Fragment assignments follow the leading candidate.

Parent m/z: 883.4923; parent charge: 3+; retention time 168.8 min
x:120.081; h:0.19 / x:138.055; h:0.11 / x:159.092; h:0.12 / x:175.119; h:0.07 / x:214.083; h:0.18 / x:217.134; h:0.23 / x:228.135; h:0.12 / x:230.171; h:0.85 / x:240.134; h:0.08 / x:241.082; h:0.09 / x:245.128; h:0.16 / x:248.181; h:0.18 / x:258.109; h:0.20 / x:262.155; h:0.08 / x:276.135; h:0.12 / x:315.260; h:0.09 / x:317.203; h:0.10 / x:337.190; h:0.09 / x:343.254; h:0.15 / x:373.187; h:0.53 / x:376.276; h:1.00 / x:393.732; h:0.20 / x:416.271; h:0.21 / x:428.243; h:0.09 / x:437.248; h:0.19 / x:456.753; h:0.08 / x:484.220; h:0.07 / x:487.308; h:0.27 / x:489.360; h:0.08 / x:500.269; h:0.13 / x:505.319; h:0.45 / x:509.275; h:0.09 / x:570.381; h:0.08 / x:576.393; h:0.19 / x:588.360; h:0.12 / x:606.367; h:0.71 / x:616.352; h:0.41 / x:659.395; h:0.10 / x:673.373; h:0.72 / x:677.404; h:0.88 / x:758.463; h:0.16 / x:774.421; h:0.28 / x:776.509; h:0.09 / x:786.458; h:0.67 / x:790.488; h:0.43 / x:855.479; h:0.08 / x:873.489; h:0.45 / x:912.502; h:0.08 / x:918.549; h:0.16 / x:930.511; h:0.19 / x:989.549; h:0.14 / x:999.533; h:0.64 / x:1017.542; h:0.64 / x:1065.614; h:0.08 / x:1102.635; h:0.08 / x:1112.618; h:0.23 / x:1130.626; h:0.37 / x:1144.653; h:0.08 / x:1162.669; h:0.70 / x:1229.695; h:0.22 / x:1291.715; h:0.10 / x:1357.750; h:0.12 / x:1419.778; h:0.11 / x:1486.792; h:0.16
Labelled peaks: imm F = 120.081, internal-PF-CO = 217.134, internal-VQ = 228.135, whole tag = 230.171, internal-PF = 245.128, internal-QE = 258.109, internal-FQ = 276.135, b1 = 317.203, internal-PFQ = 373.187, y1 = 376.276, b2 = 416.271, b3 = 487.308, y2 = 505.319, y3-H2O = 588.360, y3 = 606.367, b4 = 616.352, y4-H2O = 659.395, b5 = 673.373, y4 = 677.404, a6 = 758.463, b6 = 786.458, y5 = 790.488, b7-H2O = 855.479, b7 = 873.489, b8-H2O = 912.502, y6 = 918.549, b8 = 930.511, a9 = 989.549, b9-H2O = 999.533, b9 = 1017.542, y7 = 1065.614, a10 = 1102.635, b10-H2O = 1112.618, b10 = 1130.626, y8-H2O = 1144.653, y8 = 1162.669, b11 = 1229.695, y9 = 1291.715, b12 = 1357.750, y10 = 1419.778, b13 = 1486.792
Interpretation: [TMT6plex]-SVAEGLSGSLVQEPFQLATEK[TMT6plex]
Certainty: 99%
Mods: a TMT 6/10/11-plex tag on the N-terminus and a TMT 6/10/11-plex tag on K21; Calculated monoisotopic mass: 2647.4474 Da; Protein match: Targeting protein for Xklp2 (TPX2, Q9ULW0); Location: 646-666; Organism: Homo sapiens; Order not shown by the fragments: none

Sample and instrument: The sample was obtained from Homo sapiens. The sample: material: lung tissue; clinical group: never-smoker lung adenocarcinoma without EGFR or ALK alteration; extract: tryptic peptides, high-pH reversed-phase fraction, global proteome; fraction: 19. Protease: trypsin. Acquisition details: instrument Q Exactive, fragmentation HCD.